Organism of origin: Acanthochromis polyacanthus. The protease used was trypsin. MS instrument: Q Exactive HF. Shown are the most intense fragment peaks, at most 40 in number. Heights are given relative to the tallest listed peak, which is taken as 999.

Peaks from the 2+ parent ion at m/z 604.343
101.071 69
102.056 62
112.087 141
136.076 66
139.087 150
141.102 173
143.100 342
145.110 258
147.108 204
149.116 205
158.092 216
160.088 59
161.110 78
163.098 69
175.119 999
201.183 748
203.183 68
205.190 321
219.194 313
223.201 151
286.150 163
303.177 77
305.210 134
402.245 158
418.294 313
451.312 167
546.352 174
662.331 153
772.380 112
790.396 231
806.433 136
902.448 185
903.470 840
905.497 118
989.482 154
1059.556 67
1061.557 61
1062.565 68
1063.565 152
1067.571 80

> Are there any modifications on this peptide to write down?
Yes, as follows: an iTRAQ 8-plex tag on the N-terminus.

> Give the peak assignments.
101.071  imm Q
102.056  imm E
112.087  imm R-17
158.092  y1-17
175.119  y1
286.150  y2-17
303.177  y2
305.210  intact tag
402.245  y3
418.294  b1
546.352  b2
662.331  y5
772.380  y6-18
790.396  y6
806.433  b4
905.497  b5

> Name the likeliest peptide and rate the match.
(itraq8)-LQMEVQR 98%

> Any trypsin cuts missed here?
No missed cleavages.

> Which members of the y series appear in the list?
y1, y2, y3, y5 and y6.

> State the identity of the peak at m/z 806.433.
m/z 806.433: b4, the first 4 residues (LQME), charge 1+.